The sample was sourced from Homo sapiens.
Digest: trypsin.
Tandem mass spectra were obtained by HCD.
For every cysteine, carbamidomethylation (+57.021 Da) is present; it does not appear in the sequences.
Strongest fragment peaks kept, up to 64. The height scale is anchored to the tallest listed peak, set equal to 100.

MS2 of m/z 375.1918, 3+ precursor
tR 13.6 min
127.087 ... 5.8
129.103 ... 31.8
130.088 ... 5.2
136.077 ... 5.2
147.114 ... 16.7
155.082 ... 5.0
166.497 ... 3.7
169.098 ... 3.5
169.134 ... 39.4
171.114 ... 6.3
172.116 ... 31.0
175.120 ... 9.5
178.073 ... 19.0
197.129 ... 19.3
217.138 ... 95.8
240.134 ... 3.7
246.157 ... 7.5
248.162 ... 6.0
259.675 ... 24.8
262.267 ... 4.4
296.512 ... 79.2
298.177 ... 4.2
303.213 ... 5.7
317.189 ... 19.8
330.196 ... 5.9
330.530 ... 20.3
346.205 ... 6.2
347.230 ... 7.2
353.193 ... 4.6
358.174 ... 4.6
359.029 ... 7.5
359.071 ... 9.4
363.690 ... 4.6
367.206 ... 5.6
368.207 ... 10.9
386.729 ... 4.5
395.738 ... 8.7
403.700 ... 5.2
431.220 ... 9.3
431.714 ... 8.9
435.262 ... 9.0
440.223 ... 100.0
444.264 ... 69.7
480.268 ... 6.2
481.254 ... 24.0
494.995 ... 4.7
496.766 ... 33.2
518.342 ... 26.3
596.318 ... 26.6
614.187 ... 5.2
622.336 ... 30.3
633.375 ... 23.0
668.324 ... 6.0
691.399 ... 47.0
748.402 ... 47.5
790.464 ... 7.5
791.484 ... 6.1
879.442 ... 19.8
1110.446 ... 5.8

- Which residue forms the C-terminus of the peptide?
  Lysine, symbol K.

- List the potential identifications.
  MIMDDSKRK
Chance of being right: 0.99

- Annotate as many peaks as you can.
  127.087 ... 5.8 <?>
129.103 ... 31.8 <y1-H2O>
130.088 ... 5.2 <y1-NH3>
136.077 ... 5.2 <?>
147.114 ... 16.7 <y1>
155.082 ... 5.0 <?>
166.497 ... 3.7 <?>
169.098 ... 3.5 <?>
169.134 ... 39.4 <?>
171.114 ... 6.3 <?>
172.116 ... 31.0 <?>
175.120 ... 9.5 <?>
178.073 ... 19.0 <?>
197.129 ... 19.3 <?>
217.138 ... 95.8 <a2>
240.134 ... 3.7 <?>
246.157 ... 7.5 <?>
248.162 ... 6.0 <?>
259.675 ... 24.8 <y4++>
262.267 ... 4.4 <?>
296.512 ... 79.2 <?>
298.177 ... 4.2 <?>
303.213 ... 5.7 <y2>
317.189 ... 19.8 <y5++>
330.196 ... 5.9 <?>
330.530 ... 20.3 <?>
346.205 ... 6.2 <?>
347.230 ... 7.2 <?>
353.193 ... 4.6 <?>
358.174 ... 4.6 <?>
359.029 ... 7.5 <?>
359.071 ... 9.4 <?>
363.690 ... 4.6 <?>
367.206 ... 5.6 <?>
368.207 ... 10.9 <?>
386.729 ... 4.5 <?>
395.738 ... 8.7 <?>
403.700 ... 5.2 <?>
431.220 ... 9.3 <y7-H2O++>
431.714 ... 8.9 <y7-NH3++>
435.262 ... 9.0 <?>
440.223 ... 100.0 <y7++>
444.264 ... 69.7 <?>
480.268 ... 6.2 <?>
481.254 ... 24.0 <?>
494.995 ... 4.7 <?>
496.766 ... 33.2 <y8++>
518.342 ... 26.3 <y4>
596.318 ... 26.6 <?>
614.187 ... 5.2 <?>
622.336 ... 30.3 <?>
633.375 ... 23.0 <y5>
668.324 ... 6.0 <?>
691.399 ... 47.0 <?>
748.402 ... 47.5 <y6>
790.464 ... 7.5 <?>
791.484 ... 6.1 <?>
879.442 ... 19.8 <y7>
1110.446 ... 5.8 <?>

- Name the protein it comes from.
  Neuropilin-1 (NRP1, O14786), residues 528 to 536.

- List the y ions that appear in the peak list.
  y1, y2, y4, y5, y6, y7 and y8.

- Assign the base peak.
  Assignment for m/z 440.223: y7++, i.e. the last 7 residues (MDDSKRK), charge 2+.